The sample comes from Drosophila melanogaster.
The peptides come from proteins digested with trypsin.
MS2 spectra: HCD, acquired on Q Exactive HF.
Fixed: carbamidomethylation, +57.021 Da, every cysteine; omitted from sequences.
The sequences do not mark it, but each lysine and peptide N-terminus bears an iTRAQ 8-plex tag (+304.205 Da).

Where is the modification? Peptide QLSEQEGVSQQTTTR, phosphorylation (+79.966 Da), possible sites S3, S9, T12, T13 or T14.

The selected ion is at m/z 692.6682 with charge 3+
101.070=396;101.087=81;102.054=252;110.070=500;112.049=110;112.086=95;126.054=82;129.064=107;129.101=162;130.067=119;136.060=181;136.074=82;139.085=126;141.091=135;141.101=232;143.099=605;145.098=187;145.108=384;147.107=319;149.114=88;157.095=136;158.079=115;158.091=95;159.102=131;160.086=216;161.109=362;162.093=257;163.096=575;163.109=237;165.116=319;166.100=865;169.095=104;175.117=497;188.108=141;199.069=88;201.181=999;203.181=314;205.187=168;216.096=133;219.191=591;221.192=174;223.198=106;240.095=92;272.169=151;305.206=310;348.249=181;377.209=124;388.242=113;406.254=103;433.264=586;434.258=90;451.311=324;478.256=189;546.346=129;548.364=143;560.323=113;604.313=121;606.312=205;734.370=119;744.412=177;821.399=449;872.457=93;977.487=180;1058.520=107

So it is S3: QLS[+79.9663]EQEGVSQQTTTR. There is a fit between y7 at 821.399 and y9 at 977.487 and S3, and none between y7 at 821.399 and y9 at 977.487 and S9. S3 accounts for y4 at 478.256, y5 at 606.312 and y7 at 821.399, which T12 cannot do. Ion evidence (y4 at 478.256, y5 at 606.312 and y7 at 821.399) fits S3, not T13.

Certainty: secure, 99%
Identified fragments:
immonium Q	101.070
immonium E	102.054
immonium R-17	112.086
y1-17	158.091
y1	175.117
intact tag	305.206
y3	377.209
b1	433.264
y4	478.256
b2	546.346
y5	606.312
y6	734.370
b4-98	744.412
y7	821.399
b5-98	872.457
y9	977.487
b7-98	1058.520